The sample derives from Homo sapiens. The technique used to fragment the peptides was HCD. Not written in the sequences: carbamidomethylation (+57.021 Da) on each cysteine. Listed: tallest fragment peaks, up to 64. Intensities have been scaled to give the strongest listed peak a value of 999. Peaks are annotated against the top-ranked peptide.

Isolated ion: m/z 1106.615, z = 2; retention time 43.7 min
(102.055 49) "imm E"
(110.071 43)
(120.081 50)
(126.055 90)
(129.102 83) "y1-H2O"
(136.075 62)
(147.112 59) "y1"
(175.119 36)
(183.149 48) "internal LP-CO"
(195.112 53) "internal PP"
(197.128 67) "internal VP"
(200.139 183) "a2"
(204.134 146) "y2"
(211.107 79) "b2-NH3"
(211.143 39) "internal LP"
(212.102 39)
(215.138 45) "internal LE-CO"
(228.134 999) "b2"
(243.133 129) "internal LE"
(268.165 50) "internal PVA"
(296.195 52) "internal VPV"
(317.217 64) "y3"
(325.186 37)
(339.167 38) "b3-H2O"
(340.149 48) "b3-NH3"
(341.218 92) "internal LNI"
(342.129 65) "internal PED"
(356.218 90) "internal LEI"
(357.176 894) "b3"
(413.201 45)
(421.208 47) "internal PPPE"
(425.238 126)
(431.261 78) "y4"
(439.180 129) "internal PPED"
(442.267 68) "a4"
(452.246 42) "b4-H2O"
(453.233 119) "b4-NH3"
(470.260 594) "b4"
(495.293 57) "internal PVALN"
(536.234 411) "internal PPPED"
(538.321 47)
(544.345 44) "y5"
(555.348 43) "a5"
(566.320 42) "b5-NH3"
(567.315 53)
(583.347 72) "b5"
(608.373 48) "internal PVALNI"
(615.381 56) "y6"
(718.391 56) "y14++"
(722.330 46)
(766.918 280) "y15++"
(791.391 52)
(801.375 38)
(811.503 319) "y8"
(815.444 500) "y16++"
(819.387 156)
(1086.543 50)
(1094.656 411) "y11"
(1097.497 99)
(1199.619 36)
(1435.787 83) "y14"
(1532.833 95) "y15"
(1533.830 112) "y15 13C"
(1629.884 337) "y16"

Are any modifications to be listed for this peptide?
No modification to report.

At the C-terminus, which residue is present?
The residue is lysine (K).

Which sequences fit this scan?
NLEILPPPEDPSVPVALNIGK
How sure: confident, 99%

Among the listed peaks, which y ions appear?
y1, y2, y3, y4, y5, y6, y8, y11, y14, y15 and y16.

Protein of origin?
ATP-dependent RNA helicase A (DHX9, Q08211), residues 294 to 314.

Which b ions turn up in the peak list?
b2, b3, b4 and b5.